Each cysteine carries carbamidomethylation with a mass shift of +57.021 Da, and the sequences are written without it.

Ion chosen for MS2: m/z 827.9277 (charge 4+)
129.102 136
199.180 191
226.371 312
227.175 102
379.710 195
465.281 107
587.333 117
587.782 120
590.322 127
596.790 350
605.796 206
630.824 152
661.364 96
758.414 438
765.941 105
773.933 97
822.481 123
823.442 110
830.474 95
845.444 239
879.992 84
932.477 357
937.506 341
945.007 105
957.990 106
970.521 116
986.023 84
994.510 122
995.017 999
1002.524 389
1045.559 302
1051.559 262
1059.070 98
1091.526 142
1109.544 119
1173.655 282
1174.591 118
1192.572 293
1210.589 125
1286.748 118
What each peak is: 590.322 is y5, 661.364 is y6, 758.414 is y7, 379.710 is y7²⁺, 845.444 is y8, 932.477 is y9, 1045.559 is y10, 1173.655 is y11, 587.333 is y11²⁺, 1286.748 is y12, 773.933 is y14²⁺, 830.474 is y15²⁺, 945.007 is y17²⁺, 1002.524 is y18²⁺, 1059.070 is y19²⁺, 227.175 is b2, 465.281 is b4, 823.442 is b7, 994.510 is b9, 1091.526 is b10, 1192.572 is b11, 596.790 is b11²⁺, 970.521 is y18-CH4SO²⁺, 587.782 is b11-H2O²⁺, 199.180 is a2
Shortlist:
1) IITHPNFNGN(-nh3)TLDNDIM(ox)LIKLSSPATLNSR, 65%
2) IITHPNFN(-nh3)GNTLDNDIM(ox)LIKLSSPATLNSR, 10%
Measured neutral mass: 3307.682 Da

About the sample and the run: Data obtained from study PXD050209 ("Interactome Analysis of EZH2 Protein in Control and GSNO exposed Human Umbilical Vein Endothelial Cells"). The sample was taken from Homo sapiens. Recorded for this sample: strain: HUVEC; material: endothelial cell lysate; extract: EZH2 immunoprecipitate. Cleaved with trypsin. Fragmentation by HCD; spectra measured on Orbitrap Exploris 240.